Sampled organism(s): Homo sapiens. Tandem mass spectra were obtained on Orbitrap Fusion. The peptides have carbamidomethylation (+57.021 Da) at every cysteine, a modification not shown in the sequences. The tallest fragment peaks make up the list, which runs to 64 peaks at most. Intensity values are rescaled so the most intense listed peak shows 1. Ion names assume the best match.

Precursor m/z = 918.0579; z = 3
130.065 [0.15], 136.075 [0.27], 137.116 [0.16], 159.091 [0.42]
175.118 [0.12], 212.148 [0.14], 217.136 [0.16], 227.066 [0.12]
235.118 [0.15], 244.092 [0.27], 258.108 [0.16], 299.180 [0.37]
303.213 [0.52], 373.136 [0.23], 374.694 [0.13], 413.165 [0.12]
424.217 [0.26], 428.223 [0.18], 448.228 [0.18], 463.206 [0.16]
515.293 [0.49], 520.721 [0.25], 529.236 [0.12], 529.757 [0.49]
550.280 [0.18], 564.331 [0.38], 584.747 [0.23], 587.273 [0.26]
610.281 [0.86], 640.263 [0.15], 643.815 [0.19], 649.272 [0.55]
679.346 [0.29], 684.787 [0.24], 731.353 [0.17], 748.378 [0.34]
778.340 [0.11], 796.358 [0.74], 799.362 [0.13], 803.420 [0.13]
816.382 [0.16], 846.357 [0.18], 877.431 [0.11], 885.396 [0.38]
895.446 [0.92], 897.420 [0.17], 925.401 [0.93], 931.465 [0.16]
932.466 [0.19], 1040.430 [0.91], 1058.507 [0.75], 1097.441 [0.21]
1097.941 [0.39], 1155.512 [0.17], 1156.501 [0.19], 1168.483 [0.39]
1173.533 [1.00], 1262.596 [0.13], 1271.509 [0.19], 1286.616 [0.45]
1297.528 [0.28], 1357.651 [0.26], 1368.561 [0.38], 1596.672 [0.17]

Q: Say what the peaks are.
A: 212.15 = y2+ +GK[+8.0142] | 299.18 = y3+ +S | 428.22 = y4+ +E | 564.33 = y5+ +K[+8.0142] | 846.36 = y7+ +S[+79.9663]D | 1271.51 = y10+ +DYF | 424.22 = b4+ | 610.28 = b6+ +GE | 796.36 = b7+ +W | 925.40 = b8+ +E | 463.21 = b8++ | 1040.43 = b9+ +D | 520.72 = b9++ | 1168.48 = b10+ +Q | 584.75 = b10++ | 1297.53 = b11+ +E | 649.27 = b11++ | 1368.56 = b12+ +A | 684.79 = b12++ | 1596.67 = b14+ +LD | 137.12 = y1-H2O+ | 748.38 = y7-H3PO4+ | 374.69 = y7-H3PO4++ | 895.45 = y8-H3PO4+ | 448.23 = y8-H3PO4++ | 1058.51 = y9-H3PO4+ | 529.76 = y9-H3PO4++ | 1173.53 = y10-H3PO4+ | 587.27 = y10-H3PO4++ | 1286.62 = y11-H3PO4+ | 643.82 = y11-H3PO4++ | 1357.65 = y12-H3PO4+ | 640.26 = b11-H2O++ | 885.40 = precursor-H3PO4+++ | 244.09 = int. DQ | 258.11 = int. QE | 373.14 = int. EDQ | 136.08 = immonium Y | 159.09 = immonium W

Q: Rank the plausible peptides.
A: GR[+10.0083]AEGEWEDQEALDYFS[+79.9663]DK[+8.0142]ESGK[+8.0142], probability 0.99

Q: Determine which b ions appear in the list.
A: b4, b6, b7, b8, b9, b10, b11, b12 and b14.